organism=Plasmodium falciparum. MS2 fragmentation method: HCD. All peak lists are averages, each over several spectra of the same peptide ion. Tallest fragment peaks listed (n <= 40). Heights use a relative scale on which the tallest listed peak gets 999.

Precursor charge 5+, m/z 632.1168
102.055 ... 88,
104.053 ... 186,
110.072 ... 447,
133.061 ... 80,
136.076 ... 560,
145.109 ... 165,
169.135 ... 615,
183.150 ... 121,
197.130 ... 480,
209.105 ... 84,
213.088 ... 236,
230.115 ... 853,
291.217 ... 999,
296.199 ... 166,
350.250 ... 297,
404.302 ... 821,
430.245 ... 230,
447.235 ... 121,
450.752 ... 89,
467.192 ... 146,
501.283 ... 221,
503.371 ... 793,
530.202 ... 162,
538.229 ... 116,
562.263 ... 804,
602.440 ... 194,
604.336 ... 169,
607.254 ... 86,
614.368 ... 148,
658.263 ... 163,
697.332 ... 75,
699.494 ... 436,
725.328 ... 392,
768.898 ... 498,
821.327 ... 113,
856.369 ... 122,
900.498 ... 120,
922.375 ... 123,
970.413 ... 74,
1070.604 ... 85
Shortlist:
1. [iTRAQ4plex]-SSQDYMNNELTYGAHNYDPIPVVLK[iTRAQ4plex] (90%)
Modifications: an iTRAQ 4-plex tag on the N-terminus and an iTRAQ 4-plex tag on K25
Formula: C135[13C]6H214N34[15N]2O44S
Theoretical neutral mass: 3155.5477 Da
Organism: Plasmodium falciparum
Residues the ladder does not order: S1-Q3, N8-I20
Fragment annotation: 291.217 = y1+ | 404.302 = y2+ | 562.263 = b4+ | 503.371 = y3+ | 169.135 = int PV-CO | 136.076 = immonium Y | 197.130 = int PV | 110.072 = immonium H | 699.494 = y5+ | 725.328 = b5+ | 350.250 = y5++ | 213.088 = int DP | 602.440 = y4+ | 104.053 = immonium M | 296.199 = int PVV | 145.109 = tag ion | 530.202 = int HNYD | 856.369 = b6+ | 447.235 = b3+ | 102.055 = immonium E | 209.105 = int AH | 697.332 = a5+ | 970.413 = b7+